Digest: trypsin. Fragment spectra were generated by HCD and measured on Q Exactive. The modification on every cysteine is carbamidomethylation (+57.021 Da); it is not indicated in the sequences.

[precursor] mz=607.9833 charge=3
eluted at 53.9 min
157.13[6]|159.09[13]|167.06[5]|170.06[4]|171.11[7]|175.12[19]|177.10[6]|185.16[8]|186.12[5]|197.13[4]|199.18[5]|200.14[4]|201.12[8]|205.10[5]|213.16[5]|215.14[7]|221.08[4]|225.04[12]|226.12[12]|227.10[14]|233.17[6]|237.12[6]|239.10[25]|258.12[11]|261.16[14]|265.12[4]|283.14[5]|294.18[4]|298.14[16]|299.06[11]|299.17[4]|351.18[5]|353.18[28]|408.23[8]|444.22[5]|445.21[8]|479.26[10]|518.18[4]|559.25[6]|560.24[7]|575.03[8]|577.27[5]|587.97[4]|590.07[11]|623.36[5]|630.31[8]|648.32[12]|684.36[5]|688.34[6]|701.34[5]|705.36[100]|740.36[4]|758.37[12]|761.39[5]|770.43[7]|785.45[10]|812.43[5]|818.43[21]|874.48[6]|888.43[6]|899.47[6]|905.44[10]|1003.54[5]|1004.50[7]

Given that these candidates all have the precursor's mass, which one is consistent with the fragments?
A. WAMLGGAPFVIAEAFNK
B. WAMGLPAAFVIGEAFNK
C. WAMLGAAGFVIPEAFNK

C

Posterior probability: 0.99
Explained peaks: 261.16 = y2 | 408.23 = y3 | 479.26 = y4 | 705.36 = y6 | 353.18 = y6 2+ | 818.43 = y7 | 258.12 = b2 | 630.31 = b6 | 701.34 = b7 | 758.37 = b8 | 905.44 = b9 | 1004.50 = b10 | 740.36 = b8-H2O | 171.11 = int LG | 177.10 = int GF-CO | 185.16 = int VI-CO | 205.10 = int GF | 213.16 = int VI | 227.10 = int PE | 298.14 = int PEA | 445.21 = int PEAF | 559.25 = int PEAFN | 159.09 = immonium W